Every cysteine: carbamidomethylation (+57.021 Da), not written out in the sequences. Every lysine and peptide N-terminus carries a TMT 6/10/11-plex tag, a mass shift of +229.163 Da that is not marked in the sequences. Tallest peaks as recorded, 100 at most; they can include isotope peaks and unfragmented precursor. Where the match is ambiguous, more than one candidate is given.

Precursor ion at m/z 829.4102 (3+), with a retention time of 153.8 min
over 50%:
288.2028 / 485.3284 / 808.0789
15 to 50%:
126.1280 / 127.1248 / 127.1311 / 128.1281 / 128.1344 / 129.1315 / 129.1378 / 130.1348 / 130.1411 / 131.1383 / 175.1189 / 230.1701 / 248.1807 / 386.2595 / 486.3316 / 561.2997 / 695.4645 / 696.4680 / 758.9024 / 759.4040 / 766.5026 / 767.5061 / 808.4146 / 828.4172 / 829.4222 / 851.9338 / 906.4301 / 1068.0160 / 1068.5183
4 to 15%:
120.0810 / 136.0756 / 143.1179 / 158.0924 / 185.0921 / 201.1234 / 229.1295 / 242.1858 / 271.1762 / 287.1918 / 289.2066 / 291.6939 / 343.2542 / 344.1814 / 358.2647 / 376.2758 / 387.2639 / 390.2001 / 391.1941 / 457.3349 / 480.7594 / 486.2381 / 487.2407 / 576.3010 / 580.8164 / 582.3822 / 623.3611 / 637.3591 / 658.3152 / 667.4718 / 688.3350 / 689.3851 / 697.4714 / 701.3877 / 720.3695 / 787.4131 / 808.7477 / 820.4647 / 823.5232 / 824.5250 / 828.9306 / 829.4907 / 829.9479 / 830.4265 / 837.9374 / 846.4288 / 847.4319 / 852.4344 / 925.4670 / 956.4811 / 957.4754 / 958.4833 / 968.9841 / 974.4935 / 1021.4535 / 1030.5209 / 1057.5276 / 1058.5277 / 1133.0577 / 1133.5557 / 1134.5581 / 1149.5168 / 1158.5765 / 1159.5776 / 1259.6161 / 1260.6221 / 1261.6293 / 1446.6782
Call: CSVIRDSLLQDGEFSM(+15.99)DLR 99%
Elemental formula: C101[13C]4H173N28[15N]O36S2 | Calculated mass: 2485.2144 Da | Precursor mass error: -2.3 ppm | Share of listed intensity explained: 46% | Bonds covered: 14 of 18 | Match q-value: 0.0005 | Taxon: Homo sapiens
Explained peaks: 288.2028 y2, 808.0789 precursor-64(3+), 808.4146 precursor-64(3+) isotope, 230.1701 cleaved tag, 175.1189 y1, 758.9024 b11(2+), 128.1344 tag reporter, 131.1383 tag reporter, 128.1281 tag reporter, 127.1311 tag reporter, 129.1378 tag reporter, 851.9338 b13(2+), 129.1315 tag reporter, 130.1348 tag reporter, 906.4301 y8-64, 130.1411 tag reporter, 127.1248 tag reporter, 126.1280 tag reporter, 759.4040 b11(2+) isotope, 480.7594 b6(2+), 580.8164 b8(2+), 120.0810 F immonium, 689.3851 b4, 852.4344 b13(2+) isotope, 1149.5168 y10-64, 808.7477 precursor-64(3+) 2nd isotope, 576.3010 b3, 701.3877 b10(2+), 158.0924 y1-17, 925.4670 b14(2+), 1021.4535 y9-64, 637.3591 b9(2+), 390.2001 b1, 271.1762 y2-17, 1030.5209 b7-17, 787.4131 b12(2+), 720.3695 y6-64, 289.2066 y2 isotope, 968.9841 b15(2+)

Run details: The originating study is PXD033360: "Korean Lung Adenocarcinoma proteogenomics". The sample was sourced from Homo sapiens. Sample conditions: material: lung tissue; clinical group: never-smoker lung adenocarcinoma without EGFR or ALK alteration; extract: tryptic peptides, high-pH reversed-phase fraction, global proteome; fraction: 12. For digestion, trypsin was used. Acquisition details: instrument Q Exactive, fragmentation HCD.